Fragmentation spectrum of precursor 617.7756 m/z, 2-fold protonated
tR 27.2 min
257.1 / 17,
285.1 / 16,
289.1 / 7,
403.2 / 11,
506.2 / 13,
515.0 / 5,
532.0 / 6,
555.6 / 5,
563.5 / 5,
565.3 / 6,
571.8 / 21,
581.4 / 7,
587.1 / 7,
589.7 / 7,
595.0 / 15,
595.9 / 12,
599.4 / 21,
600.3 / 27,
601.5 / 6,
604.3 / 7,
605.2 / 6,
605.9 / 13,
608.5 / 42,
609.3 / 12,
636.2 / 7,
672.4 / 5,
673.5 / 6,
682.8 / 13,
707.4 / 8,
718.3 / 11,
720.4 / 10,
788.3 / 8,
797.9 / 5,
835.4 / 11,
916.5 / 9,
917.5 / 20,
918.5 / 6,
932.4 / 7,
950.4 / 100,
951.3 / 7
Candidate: (cam)-NLDDTIDDEK
Match confidence: 75%
Not ruled out: none in contention
Annotation:
- 257.1: a2+
- 285.1: b2+
- 506.2: y4+
- 608.5: p-H2O++
- 720.4: y6+
- 835.4: y7+
- 932.4: y8-H2O+
- 950.4: y8+
- 951.3: y8+ isotope

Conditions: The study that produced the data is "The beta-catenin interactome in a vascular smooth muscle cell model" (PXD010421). Sample: Rattus norvegicus. Experimental condition: strain: A10 (ATCC CRL-1476); material: aortic vascular smooth muscle cells; medium: high glucose DMEM with 10% fetal bovine serum; treatment: anti-beta-catenin antibody pull-down; extract: immunoprecipitate eluate. Proteins were subjected to digestion with trypsin. For these measurements the instrument was LTQ Orbitrap Elite and fragmentation was done by CID. Fragment masses are of low resolution, good to about 0.5 m/z.